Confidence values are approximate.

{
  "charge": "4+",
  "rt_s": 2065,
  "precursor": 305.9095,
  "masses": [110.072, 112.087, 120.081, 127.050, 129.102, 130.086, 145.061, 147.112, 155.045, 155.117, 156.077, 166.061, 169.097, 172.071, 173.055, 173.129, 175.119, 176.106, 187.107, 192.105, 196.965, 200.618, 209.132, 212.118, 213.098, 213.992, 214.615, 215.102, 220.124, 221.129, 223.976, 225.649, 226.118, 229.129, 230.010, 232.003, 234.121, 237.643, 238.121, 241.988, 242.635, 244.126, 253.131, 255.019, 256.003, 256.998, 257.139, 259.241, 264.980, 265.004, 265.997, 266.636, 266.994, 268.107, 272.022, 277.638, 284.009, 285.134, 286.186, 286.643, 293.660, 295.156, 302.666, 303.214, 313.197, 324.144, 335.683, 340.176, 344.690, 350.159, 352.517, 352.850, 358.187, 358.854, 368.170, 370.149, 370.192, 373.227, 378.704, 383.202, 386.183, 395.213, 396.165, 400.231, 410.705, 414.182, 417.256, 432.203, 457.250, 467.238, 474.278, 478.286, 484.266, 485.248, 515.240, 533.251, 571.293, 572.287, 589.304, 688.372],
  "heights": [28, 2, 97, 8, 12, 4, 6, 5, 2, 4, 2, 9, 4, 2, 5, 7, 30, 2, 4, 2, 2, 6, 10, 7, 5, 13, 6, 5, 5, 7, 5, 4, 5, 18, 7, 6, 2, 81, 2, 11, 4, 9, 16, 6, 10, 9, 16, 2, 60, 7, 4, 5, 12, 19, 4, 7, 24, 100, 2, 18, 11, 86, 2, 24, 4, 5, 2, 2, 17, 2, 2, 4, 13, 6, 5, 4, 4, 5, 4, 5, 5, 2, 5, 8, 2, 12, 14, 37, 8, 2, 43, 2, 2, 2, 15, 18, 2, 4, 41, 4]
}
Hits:
- FHFTVDGNKR, near certain
Modified residues: none | Chemical formula: C55H81N17O15 | Organism: Homo sapiens | Residues whose order the peaks leave open: F1-H2
Annotated peaks:
285.13,b2
120.08,immonium F
295.16,y5++
237.64,y4++
474.28,y4
589.30,y5
432.20,b3
175.12,y1
110.07,immonium H
303.21,y2
533.25,b4
229.13,y4-NH3++
286.64,y5-NH3++
344.69,y6++
257.14,a2
515.24,b4-H2O
417.26,y3
209.13,y3++
457.25,y4-NH3
400.23,y3-NH3
200.62,y3-NH3++
145.06,internal DG-CO
368.17,internal HFT-H2O
386.18,internal HFT
215.10,internal VD
173.06,internal DG
187.11,internal VD-CO
688.37,y6
571.29,y5-H2O
286.19,y2-NH3
112.09,immonium R-NH3
485.25,internal HFTV
395.21,y7++
172.07,internal GN
335.68,y6-H2O++

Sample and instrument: The biological source of the sample is Homo sapiens. Which fragmentation method? HCD.